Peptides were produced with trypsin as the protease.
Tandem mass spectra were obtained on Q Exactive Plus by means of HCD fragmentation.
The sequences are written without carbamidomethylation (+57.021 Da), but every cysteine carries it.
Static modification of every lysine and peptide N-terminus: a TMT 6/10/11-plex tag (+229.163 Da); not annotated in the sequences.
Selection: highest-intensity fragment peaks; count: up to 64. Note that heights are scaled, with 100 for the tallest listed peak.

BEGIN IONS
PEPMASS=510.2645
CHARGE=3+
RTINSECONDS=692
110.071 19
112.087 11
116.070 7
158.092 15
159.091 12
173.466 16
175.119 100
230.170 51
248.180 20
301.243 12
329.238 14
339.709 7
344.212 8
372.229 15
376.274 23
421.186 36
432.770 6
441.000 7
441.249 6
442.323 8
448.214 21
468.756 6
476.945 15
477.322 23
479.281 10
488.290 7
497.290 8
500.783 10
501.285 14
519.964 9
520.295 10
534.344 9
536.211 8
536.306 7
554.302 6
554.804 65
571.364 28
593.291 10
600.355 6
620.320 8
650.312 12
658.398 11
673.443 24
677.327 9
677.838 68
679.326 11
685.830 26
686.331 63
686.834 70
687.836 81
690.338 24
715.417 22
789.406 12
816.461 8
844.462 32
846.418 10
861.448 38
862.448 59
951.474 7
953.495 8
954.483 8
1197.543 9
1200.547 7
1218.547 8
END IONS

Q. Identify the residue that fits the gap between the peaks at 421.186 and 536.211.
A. The peaks are 115.025 apart, matching aspartate (D) with residue mass 115.027.

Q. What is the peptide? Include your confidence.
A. NYKEDMDR, probability 0.99

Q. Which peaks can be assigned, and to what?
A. 175.119: y_1, 421.186: y_3, 536.211: y_4, 593.291: y_7^2+, 344.212: b_1, 432.770: b_3^2+, 497.290: b_4^2+, 554.804: b_5^2+, 620.320: b_6^2+, 677.838: b_7^2+, 158.092: y_1-NH3, 488.290: b_4-H2O^2+, 479.281: a_2, 112.087: immonium R-NH3, 230.170: tag ion

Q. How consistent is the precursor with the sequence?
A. Compared with the calculated m/z (510.2659), the error amounts to -2.6 ppm.

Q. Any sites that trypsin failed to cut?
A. Yes: after K3 (1 in all).

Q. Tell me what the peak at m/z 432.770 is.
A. m/z 432.770 is labelled b_3^2+, which refers to the first 3 residues (NYK), charge 2+.